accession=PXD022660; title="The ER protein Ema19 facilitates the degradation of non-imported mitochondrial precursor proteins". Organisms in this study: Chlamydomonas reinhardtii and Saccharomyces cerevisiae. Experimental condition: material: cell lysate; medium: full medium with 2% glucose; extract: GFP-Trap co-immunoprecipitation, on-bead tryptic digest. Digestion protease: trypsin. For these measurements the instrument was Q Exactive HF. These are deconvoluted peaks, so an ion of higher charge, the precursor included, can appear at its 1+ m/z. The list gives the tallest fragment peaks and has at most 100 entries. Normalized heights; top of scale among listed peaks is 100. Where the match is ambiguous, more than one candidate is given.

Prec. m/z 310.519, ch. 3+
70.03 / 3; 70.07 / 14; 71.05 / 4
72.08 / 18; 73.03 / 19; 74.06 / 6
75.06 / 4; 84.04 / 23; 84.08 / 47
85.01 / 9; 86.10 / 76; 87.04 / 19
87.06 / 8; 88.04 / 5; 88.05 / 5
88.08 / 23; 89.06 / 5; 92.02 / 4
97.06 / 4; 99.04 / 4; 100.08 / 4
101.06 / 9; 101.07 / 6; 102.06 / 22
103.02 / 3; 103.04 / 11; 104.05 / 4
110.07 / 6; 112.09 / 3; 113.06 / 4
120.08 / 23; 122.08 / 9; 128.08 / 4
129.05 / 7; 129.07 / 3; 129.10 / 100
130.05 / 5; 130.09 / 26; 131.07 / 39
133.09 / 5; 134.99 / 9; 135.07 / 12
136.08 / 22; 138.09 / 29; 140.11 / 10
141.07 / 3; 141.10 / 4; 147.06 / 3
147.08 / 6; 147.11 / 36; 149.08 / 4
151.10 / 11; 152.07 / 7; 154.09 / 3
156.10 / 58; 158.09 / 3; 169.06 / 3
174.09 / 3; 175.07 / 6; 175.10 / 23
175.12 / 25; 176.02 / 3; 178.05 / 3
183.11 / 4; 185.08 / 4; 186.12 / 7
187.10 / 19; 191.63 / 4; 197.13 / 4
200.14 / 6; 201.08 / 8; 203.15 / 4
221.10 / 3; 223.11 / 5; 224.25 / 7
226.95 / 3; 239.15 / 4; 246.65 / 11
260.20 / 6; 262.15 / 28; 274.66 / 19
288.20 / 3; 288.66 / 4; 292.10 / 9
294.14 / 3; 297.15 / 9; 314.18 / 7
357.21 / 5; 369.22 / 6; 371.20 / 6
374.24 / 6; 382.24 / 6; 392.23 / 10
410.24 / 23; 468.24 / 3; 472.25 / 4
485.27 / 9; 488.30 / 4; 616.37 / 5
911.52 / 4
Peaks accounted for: 74.06 is y1²⁺, 84.04 is imm. E-H2O, 84.08 is imm. K-NH3, 86.10 is imm. L/I, 87.06 is imm. N, 101.07 is a1, 102.06 is imm. E, 129.10 is y1-H2O, 130.09 is y1-NH3, 147.11 is y1, 149.08 is b3-NH3²⁺, 158.09 is a2, 169.06 is b2-NH3, 260.20 is y2, 297.15 is b3-NH3, 314.18 is b3, 357.21 is y3-NH3, 374.24 is y3, 392.23 is b7²⁺, 410.24 is b4-NH3, 485.27 is y4-H2O, 616.37 is y5
Top candidate: QGKLENLK (fairly high, 95%)
Chemical formula: C40H72N12O13 | Theoretical neutral mass: 928.5342 Da | Explained intensity: 38% | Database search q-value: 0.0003 | Source protein: Delta(14)-sterol reductase ERG24 (ERG24, P32462) | Position in protein: 340-347 | Organism: Saccharomyces cerevisiae